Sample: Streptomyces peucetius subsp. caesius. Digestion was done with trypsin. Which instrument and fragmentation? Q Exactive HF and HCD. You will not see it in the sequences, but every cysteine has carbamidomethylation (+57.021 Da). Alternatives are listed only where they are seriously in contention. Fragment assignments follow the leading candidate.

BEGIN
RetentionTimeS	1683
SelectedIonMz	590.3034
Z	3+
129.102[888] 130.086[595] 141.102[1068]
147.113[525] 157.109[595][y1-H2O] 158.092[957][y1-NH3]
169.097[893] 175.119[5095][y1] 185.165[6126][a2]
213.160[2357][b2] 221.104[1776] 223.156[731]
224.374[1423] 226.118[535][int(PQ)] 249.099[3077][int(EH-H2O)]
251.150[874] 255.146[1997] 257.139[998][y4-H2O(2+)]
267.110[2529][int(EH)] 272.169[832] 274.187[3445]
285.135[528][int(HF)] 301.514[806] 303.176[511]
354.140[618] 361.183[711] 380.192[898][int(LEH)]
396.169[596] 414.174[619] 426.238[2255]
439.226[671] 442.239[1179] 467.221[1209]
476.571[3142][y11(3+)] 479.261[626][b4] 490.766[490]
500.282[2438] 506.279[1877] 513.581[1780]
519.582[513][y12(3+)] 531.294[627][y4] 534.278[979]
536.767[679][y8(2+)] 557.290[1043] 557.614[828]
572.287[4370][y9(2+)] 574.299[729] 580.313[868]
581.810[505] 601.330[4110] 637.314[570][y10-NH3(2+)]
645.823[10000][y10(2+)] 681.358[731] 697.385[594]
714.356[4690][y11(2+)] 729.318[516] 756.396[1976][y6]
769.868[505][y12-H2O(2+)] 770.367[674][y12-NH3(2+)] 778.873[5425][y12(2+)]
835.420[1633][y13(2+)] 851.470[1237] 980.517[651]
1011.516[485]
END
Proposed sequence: VLEHFACRPQVQER [high, 99%]
PTMs: only the fixed ones
Chemical formula: C76H121N25O22S
Mass error: +2.5 ppm
Intensity explained: 57%
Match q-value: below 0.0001
Species: Streptomyces peucetius
Apparently also in the isolation window: ISEHLTPEVR (2+), giving 274.187 -> y2 | 500.282 -> y4 | 580.313 -> b5 | 601.330 -> y5 | 681.358 -> b6 | 851.470 -> y7 | 980.517 -> y8